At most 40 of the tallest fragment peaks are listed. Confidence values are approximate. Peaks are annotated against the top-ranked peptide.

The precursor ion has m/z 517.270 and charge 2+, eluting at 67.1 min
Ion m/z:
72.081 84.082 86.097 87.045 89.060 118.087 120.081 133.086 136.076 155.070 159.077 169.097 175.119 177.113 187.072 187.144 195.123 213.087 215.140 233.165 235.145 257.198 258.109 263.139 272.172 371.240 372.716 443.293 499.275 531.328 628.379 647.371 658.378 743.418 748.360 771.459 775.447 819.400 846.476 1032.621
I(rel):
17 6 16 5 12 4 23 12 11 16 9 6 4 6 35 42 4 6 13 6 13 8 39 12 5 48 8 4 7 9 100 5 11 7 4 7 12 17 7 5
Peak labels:
y1 +V: 118.087
y3 +PR: 371.240
y6 +DFD: 748.360
y7 +A: 819.400
b2 +TL: 215.140
a2: 187.144
imm V: 72.081
imm L/I: 86.097
imm F: 120.081
Possible sequences: {"TLADFDPRV": "90%"}
Theoretical neutral mass: 1032.5240 Da; Explained intensity: 32%; Bond coverage: 4 of 8; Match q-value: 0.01; Taxon: Homo sapiens; Residues whose order the peaks leave open: T1-L2, D4-D6, P7-R8

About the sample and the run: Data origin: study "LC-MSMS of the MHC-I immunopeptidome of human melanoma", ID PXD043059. Origin (species): Homo sapiens. Sample conditions: extract: MHC class I immunoprecipitated peptides. Sample preparation did not include digestion with a protease. Measurements were performed with orbitrap as the instrument.